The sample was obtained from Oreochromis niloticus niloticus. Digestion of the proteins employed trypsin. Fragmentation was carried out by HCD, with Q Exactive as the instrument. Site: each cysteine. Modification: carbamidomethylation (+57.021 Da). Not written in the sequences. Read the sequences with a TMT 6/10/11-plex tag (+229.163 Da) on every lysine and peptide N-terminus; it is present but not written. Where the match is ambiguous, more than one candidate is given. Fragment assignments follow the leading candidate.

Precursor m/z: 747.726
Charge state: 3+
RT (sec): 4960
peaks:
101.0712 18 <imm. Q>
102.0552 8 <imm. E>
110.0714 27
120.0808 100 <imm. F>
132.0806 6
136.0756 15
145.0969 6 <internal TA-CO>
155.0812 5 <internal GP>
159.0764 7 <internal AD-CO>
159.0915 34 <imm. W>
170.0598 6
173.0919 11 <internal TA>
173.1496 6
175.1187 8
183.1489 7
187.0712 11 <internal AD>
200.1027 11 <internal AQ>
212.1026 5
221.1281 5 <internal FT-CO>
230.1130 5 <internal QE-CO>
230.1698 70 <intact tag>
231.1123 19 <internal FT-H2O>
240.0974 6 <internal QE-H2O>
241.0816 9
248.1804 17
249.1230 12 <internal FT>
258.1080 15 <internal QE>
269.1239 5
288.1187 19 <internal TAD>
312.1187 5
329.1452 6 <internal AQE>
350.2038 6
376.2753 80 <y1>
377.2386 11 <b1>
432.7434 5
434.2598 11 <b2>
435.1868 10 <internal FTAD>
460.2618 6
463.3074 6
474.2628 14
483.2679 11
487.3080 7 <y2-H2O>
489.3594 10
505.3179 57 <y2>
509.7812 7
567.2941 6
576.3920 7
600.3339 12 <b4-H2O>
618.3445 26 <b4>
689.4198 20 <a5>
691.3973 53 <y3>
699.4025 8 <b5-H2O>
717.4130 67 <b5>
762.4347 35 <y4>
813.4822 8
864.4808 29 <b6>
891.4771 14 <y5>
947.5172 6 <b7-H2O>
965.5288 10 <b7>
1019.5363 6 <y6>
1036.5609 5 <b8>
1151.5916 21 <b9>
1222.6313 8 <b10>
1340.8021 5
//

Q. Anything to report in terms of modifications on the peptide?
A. Yes, the following: deamidation on Q15.

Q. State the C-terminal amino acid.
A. Lysine [K].

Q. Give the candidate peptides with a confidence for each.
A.
1. FGPSVFTADAQEAWQ[Deamidated]K (very strong, 99%)